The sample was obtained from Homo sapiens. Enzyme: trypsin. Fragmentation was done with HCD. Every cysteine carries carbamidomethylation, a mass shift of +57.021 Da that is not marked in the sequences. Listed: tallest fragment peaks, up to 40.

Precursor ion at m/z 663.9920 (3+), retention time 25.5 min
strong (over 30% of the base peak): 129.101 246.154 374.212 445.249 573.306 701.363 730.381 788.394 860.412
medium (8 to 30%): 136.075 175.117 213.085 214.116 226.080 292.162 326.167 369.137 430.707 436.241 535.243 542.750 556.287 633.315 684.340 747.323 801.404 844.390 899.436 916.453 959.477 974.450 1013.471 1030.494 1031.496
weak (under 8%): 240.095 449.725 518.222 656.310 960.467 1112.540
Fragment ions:
175.117  y1
246.154  y2
374.212  y3
445.249  y4
573.306  y5
701.363  y6
788.394  y7
916.453  y8
1030.494  y9
292.162  b2
535.243  b4
747.323  b6
860.412  b7
430.707  b7(2+)
959.477  b8
684.340  y6-NH3
449.725  y8-H2O(2+)
1013.471  y9-NH3
1112.540  y10-NH3
518.222  b4-NH3
213.085  int(PD)
214.116  int(VN)
326.167  int(PDI)
136.075  Imm-Y
1031.496  y9 isotope
Putative peptide: YKENPDIVNQSQQAQAR as its M+1 isotope, probability 90%
Modified residues: none; Elemental formula: C83H133N27O30; Calculated mass: 1987.9712 Da; Matched intensity: 78%; Bond coverage: 13 of 16; Protein: E3 ubiquitin-protein ligase ARIH2 (ARIH2, O95376); Organism: Homo sapiens; Measured neutral mass: 1988.954 Da (M+1 peak)